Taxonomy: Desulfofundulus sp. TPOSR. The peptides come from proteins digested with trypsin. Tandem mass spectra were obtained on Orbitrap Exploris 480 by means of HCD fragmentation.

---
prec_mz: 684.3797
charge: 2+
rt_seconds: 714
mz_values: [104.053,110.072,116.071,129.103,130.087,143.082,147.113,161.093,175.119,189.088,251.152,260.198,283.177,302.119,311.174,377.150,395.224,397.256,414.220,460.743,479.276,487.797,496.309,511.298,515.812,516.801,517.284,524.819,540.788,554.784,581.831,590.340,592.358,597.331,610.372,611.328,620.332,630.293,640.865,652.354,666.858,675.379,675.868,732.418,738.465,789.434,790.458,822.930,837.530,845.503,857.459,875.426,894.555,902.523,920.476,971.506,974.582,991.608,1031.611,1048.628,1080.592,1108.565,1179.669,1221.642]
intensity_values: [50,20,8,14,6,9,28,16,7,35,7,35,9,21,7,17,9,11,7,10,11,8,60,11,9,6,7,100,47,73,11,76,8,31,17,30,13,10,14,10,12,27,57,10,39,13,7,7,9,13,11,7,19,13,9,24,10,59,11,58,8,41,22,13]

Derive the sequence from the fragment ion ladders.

From precursor m/z 684.3797 and charge 2+, the neutral mass comes to 1366.745 Da.

y-ion ladder, read starting at the C-terminus, from H2O plus a proton (19.018):
y1 147.113: +128.095 = K
y2 260.198: +113.085 = L/I
y3 397.256: +137.058 = H
y4 511.298: +114.042 = N
y5 610.372: +99.074 = V
y6 738.465: +128.093 = K
y7 837.530: +99.065 = V
y8 894.555: +57.025 = G
y9 991.608: +97.053 = P
y10 1048.628: +57.020 = G
y11 1179.669: +131.041 = M
End of the y ladder to MH+: 188.08 = possibly S + T (order not shown)

b ladder (N-terminus first), start = proton (1.007):
b2 189.088: +188.081 = possibly G + M, or S + T (order not shown)
b4 377.150: +188.062 = possibly G + M, or S + T (order not shown)
b(n) 630.293: +253.143 = possibly P + R (order not shown)
b(n) 857.459: +227.166 = possibly K + V (order not shown)
b(n) 971.506: +114.047 = N
b(n) 1108.565: +137.059 = H
b(n) 1221.642: +113.077 = L/I
From the final b ion to the whole peptide (MH+ minus water): 128.10 = K

From these steps alone: [188.081 Da]MGPGVKVNHLK. I and L are not distinguished.

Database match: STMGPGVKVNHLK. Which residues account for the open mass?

188.081: ST, 188.080 by calculation
Its calculated mass is 1366.739 Da, and the precursor gives 1366.745.

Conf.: 0.99
Matched peaks:
147.113,y1+
260.198,y2+
397.256,y3+
511.298,y4+
610.372,y5+
738.465,y6+
837.530,y7+
894.555,y8+
991.608,y9+
496.309,y9++
1048.628,y10+
524.819,y10++
1179.669,y11+
590.340,y11++
640.865,y12++
189.088,b2+
377.150,b4+
630.293,b7+
857.459,b9+
971.506,b10+
1108.565,b11+
554.784,b11++
1221.642,b12+
611.328,b12++
129.103,y1-H2O+
130.087,y1-NH3+
974.582,y9-NH3+
487.797,y9-NH3++
1031.611,y10-NH3+
581.831,y11-NH3++
302.119,b3-H2O+
161.093,a2+
675.379,parent-H2O++
675.868,parent-NH3++
251.152,internal HL
311.174,internal GPGV
479.276,internal KVNH
104.053,Imm-M
110.072,Imm-H